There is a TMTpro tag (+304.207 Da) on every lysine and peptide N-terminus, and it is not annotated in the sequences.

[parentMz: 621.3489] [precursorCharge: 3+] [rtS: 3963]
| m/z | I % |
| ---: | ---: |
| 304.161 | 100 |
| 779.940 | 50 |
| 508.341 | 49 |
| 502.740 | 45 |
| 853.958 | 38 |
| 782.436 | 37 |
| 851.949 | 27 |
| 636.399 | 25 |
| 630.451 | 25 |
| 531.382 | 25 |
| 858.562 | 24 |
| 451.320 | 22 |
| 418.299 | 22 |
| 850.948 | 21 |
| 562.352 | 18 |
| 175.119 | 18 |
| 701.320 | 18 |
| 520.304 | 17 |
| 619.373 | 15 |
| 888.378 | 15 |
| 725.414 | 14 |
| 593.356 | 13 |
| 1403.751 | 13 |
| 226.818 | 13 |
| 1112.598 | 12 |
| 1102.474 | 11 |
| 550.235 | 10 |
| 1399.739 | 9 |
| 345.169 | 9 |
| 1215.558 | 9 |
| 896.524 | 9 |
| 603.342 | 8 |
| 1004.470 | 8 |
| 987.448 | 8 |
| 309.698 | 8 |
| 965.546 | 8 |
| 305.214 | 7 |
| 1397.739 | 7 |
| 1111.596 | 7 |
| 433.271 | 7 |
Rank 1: IIVIDVSENRDER
ID confidence: 99%
Chemical formula: C73[13C]7H137N21[15N]2O27; Theoretical neutral mass: 1861.0230 Da; Precursor error: +1.0 ppm; Share of listed intensity explained: 47%; Order taken from the database: I4-D5, V6-E8, N9-D11
Fragment ions: [(175.119, "y1"), (304.161, "y2"), (345.169, "y5²⁺"), (1004.470, "y8"), (502.740, "y8²⁺"), (418.299, "b1"), (531.382, "b2"), (630.451, "b3"), (858.562, "b5"), (779.940, "b11²⁺"), (888.378, "y7-NH3"), (987.448, "y8-NH3"), (1102.474, "y9-NH3"), (1215.558, "y10-NH3"), (305.214, "tag ion")]
Probable second peptide in the scan: TVGYGLSEIQGK (3+, m/z 620.70): y1 451.320, y2 508.341, b3 562.352, y3 636.399, b4 725.414, b5 782.436, b8 1111.596

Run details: Proteins were digested with trypsin. Measurements were performed with Orbitrap Fusion Lumos as the instrument.